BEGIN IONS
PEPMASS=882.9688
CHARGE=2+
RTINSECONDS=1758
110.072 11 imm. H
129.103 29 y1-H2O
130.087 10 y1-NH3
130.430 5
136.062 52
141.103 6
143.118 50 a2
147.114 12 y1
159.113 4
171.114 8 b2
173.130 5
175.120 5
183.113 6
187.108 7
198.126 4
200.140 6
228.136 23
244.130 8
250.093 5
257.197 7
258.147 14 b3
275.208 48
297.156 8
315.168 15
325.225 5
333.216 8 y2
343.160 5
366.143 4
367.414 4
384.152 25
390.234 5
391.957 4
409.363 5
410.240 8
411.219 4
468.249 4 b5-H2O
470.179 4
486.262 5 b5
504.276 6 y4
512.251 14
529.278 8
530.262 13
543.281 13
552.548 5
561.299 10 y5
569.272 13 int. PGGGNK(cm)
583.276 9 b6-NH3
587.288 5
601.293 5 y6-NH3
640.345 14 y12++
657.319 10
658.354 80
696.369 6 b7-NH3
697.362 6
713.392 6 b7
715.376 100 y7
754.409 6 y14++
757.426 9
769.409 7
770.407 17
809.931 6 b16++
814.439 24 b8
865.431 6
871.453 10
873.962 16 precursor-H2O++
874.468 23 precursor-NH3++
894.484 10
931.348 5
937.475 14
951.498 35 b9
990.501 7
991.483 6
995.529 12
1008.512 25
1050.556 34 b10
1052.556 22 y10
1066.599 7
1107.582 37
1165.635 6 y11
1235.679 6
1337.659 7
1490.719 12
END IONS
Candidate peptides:
#1 IGSLDNITHVPGGGNK(cm)K: moderate, 70%

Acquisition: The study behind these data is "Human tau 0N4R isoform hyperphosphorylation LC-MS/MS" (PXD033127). Sampled organism(s): Homo sapiens. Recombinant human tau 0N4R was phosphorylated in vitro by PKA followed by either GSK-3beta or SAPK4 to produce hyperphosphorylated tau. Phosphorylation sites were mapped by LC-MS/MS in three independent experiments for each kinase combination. Experimental condition: material: recombinant tau 0N4R protein; genotype: wild type tau; treatment: PKA then GSK-3beta phosphorylation. The proteins were cleaved with trypsin. Run on Q Exactive.